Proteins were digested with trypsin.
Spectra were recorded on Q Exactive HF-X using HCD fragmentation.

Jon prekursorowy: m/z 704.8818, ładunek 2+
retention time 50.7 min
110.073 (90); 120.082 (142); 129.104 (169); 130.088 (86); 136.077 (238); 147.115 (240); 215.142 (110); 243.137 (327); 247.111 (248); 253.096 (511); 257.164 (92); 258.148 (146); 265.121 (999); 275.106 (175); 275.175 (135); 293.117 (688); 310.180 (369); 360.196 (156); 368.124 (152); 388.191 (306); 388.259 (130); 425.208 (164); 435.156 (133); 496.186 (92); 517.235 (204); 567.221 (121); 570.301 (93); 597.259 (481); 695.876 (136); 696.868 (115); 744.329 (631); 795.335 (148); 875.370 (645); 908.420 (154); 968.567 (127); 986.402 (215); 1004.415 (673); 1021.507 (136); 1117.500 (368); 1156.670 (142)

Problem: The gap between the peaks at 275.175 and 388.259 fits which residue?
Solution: With a residue mass of 113.084, leucine or isoleucine (L/I) matches the gap of 113.084.

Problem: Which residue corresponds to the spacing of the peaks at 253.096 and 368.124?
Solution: The distance between the peaks is 115.028, which fits the residue mass of aspartate (D), 115.027.

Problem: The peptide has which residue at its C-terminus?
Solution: Lysine (K).

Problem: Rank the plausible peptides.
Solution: DHDQAIDILLQK - 0.99

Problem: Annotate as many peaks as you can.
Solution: [(110.073, "H immonium"), (129.104, "y1-H2O"), (130.088, "y1-NH3"), (147.115, "y1"), (253.096, "b2"), (257.164, "y2-H2O"), (258.148, "y2-NH3"), (275.175, "y2"), (368.124, "b3"), (388.259, "y3"), (496.186, "b4"), (567.221, "b5"), (695.876, "precursor-H2O²⁺"), (795.335, "b7"), (908.420, "b8"), (1021.507, "b9"), (1156.670, "y10")]
Probably co-isolated: EYIEMFGDDYK, 2+, precursor 705.31. Ions: b2 293.117, y2 310.180, y3 425.208, y5 597.259, y6 744.329, y7 875.370, y8 1004.415, y9 1117.500